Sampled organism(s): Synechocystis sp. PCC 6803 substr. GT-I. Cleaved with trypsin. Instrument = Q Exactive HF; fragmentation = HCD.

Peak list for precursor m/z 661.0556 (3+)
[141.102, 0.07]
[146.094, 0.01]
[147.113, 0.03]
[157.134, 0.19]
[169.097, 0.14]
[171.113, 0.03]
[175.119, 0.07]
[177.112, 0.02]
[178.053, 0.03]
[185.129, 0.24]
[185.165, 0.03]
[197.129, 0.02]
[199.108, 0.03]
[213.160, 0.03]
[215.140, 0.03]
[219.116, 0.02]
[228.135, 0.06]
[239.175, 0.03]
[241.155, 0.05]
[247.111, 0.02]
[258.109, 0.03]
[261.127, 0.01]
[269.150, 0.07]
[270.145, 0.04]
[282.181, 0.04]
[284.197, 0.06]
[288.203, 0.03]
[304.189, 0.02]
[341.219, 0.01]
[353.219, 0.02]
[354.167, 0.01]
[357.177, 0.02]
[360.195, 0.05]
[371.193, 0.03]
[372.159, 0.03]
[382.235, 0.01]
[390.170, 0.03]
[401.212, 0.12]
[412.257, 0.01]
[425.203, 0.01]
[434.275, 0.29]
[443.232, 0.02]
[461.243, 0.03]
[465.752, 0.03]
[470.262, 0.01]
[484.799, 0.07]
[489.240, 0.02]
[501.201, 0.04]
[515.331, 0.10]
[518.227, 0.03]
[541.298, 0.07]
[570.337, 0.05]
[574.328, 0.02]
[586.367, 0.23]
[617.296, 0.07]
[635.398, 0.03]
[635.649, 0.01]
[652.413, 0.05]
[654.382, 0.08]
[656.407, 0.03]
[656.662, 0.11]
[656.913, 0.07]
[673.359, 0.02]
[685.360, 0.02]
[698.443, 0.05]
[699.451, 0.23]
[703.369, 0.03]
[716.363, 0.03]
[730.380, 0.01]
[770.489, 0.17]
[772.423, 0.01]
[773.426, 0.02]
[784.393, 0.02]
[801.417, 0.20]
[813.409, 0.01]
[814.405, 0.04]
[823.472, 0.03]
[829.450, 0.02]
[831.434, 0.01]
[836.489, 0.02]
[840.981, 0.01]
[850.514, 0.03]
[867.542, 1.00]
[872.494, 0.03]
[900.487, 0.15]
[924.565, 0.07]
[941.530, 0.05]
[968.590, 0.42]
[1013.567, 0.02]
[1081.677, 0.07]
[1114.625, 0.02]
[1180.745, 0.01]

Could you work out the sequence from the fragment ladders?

The precursor, m/z 661.0556 with charge state 3+, has neutral mass 1980.145 Da.

The y-ion series, read from the C-terminus, with a start of 19.018 (water plus a proton):
y1 175.119: +156.101 = R
y2 288.203: +113.084 = L/I
y4 515.331: +227.128 = maybe A + R, or L/I + N, or Q + V; order not shown
y5 586.367: +71.036 = A
y6 699.451: +113.084 = L/I
y7 770.489: +71.038 = A
y8 867.542: +97.053 = P
y9 968.590: +101.048 = T
y10 1081.677: +113.087 = L/I
y11 1180.745: +99.068 = V
End of the y ladder to MH+: 800.41 = a gap that this step does not resolve

The b-ion series, read from the N-terminus, with a start of 1.007 (one proton):
b2 185.129: +184.122 = maybe A + L/I; order not shown
b3 284.197: +99.068 = V
b4 412.257: +128.060 = Q
b5 541.298: +129.041 = E
b6 654.382: +113.084 = L/I
b7 801.417: +147.035 = M(+15.99)
b8 900.487: +99.070 = V
b9 1013.567: +113.080 = L/I
b10 1114.625: +101.058 = T

From these steps alone: <184.122>VQELM(ox)VLTPALA<227.128>LR. Mass does not tell L from I, so L stands for either.

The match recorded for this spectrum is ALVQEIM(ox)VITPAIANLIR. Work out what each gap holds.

AL accounts for the 184.122 gap (calc. 184.121).
NL accounts for the 227.128 gap (calc. 227.127).
The peptide's calculated mass is 1980.144 Da.

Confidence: 99%
Interpreted peaks:
175.119 → y1
288.203 → y2
515.331 → y4
586.367 → y5
699.451 → y6
770.489 → y7
867.542 → y8
434.275 → y8^2+
968.590 → y9
484.799 → y9^2+
1081.677 → y10
1180.745 → y11
185.129 → b2
284.197 → b3
412.257 → b4
541.298 → b5
654.382 → b6
801.417 → b7
900.487 → b8
1013.567 → b9
1114.625 → b10
850.514 → y8-NH3
784.393 → b7-NH3
836.489 → b8-CH4SO
157.134 → a2
773.426 → a7
872.494 → a8
141.102 → internal PA-CO
169.097 → internal PA
171.113 → internal TP-CO
185.165 → internal LV-CO
197.129 → internal IT-H2O
199.108 → internal TP
213.160 → internal LV
215.140 → internal IT
219.116 → internal M(ox)V-CO
228.135 → internal VQ
247.111 → internal M(ox)V
258.109 → internal QE
261.127 → internal IM(ox)
270.145 → internal TPA
282.181 → internal PAI
341.219 → internal LVQ
353.219 → internal PAIA
357.177 → internal VQE
360.195 → internal IM(ox)V
371.193 → internal QEI
372.159 → internal EIM(ox)-H2O
390.170 → internal EIM(ox)
461.243 → internal M(ox)VIT
470.262 → internal LVQE
489.240 → internal EIM(ox)V
518.227 → internal QEIM(ox)